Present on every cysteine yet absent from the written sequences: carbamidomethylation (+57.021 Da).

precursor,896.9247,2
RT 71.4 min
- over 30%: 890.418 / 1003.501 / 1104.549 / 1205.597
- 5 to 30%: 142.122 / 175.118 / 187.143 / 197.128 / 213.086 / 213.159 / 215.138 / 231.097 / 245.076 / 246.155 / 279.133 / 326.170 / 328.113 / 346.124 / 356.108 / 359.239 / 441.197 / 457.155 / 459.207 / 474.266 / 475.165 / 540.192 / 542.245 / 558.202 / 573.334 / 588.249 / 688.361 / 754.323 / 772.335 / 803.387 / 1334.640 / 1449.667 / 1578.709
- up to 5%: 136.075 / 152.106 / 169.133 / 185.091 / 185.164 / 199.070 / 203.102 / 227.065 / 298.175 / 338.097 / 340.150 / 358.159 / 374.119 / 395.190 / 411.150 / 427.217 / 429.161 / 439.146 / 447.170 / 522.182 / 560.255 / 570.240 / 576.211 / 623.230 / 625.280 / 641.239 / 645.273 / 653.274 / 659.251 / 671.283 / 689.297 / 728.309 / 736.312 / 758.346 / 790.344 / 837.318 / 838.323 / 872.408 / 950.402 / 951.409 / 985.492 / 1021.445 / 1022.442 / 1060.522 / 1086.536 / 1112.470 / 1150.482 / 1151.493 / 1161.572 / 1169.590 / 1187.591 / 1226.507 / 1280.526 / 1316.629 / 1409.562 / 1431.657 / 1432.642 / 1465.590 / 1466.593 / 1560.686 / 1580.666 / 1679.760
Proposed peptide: LTEDETTISDDVDIAR (firm)
PTMs: none | Theoretical neutral mass: 1791.8374 Da | Precursor error: -1.4 ppm | Bonds covered: 15 of 15 | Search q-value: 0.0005 | Protein's organism: Homo sapiens | Precursor neutral mass: 1791.835 Da | Termini: one end was not made by the enzyme | Stretches of unproven order: none
Labelled peaks:
  175.118 y1
  185.091 TT-H2O internal
  187.143 a2
  197.128 b2-H2O
  203.102 TT internal
  213.086 TE-H2O internal
  215.138 b2
  227.065 ED-H2O internal
  231.097 TE internal
  245.076 ED internal
  246.155 y2
  326.170 b3-H2O
  328.113 TED-H2O internal
  346.124 TED internal
  356.108 EDE-H2O internal
  359.239 y3
  374.119 EDE internal
  441.197 b4-H2O
  447.170 DETT internal
  459.207 b4
  474.266 y4
  475.165 TEDE internal
  560.255 a5
  570.240 b5-H2O
  573.334 y5
  588.249 b5
  671.283 b6-H2O
  688.361 y6
  689.297 b6
  772.335 b7-H2O
  790.344 b7
  803.387 y7
  872.408 y8-H2O
  890.418 y8
  985.492 y9-H2O
  1003.501 y9
  1086.536 y10-H2O
  1104.549 y10
  1187.591 y11-H2O
  1205.597 y11
  1316.629 y12-H2O
  1334.640 y12
  1431.657 y13-H2O
  1432.642 y13-NH3
  1449.667 y13
  1560.686 y14-H2O
  1578.709 y14
  1679.760 y15

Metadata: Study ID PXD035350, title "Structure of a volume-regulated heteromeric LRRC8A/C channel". Organisms in this study: Homo sapiens and Mus musculus. Cleaved with trypsin. Source instrument: Orbitrap Exploris 480.